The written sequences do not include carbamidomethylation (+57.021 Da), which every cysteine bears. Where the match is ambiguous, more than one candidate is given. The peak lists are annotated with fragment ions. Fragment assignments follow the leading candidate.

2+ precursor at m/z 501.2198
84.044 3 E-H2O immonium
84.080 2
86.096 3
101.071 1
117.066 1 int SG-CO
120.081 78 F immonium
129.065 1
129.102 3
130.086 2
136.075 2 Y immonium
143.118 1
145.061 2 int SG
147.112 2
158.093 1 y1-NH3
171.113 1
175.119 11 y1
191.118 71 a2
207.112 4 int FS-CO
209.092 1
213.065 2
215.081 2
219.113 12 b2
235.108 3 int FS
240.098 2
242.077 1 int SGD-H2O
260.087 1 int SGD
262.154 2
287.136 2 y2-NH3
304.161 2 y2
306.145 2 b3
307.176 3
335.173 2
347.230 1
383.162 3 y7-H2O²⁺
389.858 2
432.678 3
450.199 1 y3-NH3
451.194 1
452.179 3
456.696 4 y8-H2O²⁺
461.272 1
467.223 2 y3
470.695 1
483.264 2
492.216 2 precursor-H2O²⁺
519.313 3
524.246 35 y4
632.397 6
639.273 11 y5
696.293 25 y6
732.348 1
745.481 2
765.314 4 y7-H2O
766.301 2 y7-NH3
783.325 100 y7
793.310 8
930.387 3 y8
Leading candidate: AFSGDGYER 0.99
Molecular formula: C43H60N12O16 | Explained intensity: 86% | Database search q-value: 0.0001 | Protein match: Protein SUPPRESSOR OF QUENCHING 1 (KIW84_030628, A0A9D4XT53) | Location: 802-810 | Protein's organism: Pisum sativum | Order not fixed by the main ion series: none

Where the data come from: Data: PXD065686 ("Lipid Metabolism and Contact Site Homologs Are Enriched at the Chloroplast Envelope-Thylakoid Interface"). In terms of species, the sample is from Lathyrus oleraceus. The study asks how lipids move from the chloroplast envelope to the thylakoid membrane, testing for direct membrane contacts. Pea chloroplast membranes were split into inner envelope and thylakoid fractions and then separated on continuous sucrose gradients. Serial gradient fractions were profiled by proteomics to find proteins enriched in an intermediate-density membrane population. Experimental condition: material: chloroplast membrane fraction; extract: sucrose gradient membrane fraction, in-gel tryptic digest. For digestion, trypsin was used. Recorded on Orbitrap Eclipse.